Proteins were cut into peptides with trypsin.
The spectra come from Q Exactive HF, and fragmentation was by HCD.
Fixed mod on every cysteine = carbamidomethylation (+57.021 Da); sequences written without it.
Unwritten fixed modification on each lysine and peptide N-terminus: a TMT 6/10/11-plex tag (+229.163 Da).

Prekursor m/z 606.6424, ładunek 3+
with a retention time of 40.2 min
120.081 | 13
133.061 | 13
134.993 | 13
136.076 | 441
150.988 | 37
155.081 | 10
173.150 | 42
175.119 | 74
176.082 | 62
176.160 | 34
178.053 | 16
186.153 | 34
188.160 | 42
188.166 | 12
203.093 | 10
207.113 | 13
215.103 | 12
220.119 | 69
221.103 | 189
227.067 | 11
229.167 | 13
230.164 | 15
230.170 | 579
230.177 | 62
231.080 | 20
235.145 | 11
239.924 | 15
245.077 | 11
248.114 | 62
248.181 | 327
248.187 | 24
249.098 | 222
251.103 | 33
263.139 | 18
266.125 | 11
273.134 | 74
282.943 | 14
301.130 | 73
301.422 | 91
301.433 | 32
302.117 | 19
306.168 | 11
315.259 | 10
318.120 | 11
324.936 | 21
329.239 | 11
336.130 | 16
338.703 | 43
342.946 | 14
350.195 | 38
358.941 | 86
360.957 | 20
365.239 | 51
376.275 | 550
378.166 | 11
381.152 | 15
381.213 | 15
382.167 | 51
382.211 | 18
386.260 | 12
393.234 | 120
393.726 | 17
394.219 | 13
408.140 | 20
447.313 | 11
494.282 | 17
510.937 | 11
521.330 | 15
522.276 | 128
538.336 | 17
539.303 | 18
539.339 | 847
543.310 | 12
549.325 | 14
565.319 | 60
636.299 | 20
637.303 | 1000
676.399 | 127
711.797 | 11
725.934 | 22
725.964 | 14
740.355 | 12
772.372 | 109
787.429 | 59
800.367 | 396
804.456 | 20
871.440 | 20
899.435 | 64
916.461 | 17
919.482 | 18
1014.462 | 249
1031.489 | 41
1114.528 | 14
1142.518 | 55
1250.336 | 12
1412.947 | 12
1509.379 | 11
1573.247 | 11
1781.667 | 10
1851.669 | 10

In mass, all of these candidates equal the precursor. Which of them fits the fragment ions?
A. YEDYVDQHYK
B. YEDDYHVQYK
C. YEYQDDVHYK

YEDYVDQHYK, option A. Ion matches (b and y): 13 for A, 5 for B and 7 for C.

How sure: secure, 99%
Fragment ions: 376.28 (y1); 539.34 (y2); 676.40 (y3); 338.70 (y3^2+); 804.46 (y4); 919.48 (y5); 393.23 (b1); 522.28 (b2); 637.30 (b3); 800.37 (b4); 899.44 (b5); 1014.46 (b6); 1142.52 (b7); 521.33 (y2-H2O); 787.43 (y4-NH3); 394.22 (y4-NH3^2+); 365.24 (a1); 494.28 (a2); 772.37 (a4); 871.44 (a5); 1114.53 (a7); 215.10 (VD internal); 227.07 (ED-H2O internal); 235.15 (YV-CO internal); 245.08 (ED internal); 263.14 (YV internal); 266.13 (QH internal); 273.13 (HY-CO internal); 301.13 (HY internal); 378.17 (DYV internal); 381.15 (DQH internal); 408.14 (EDY internal); 136.08 (imm Y); 230.17 (tag ion)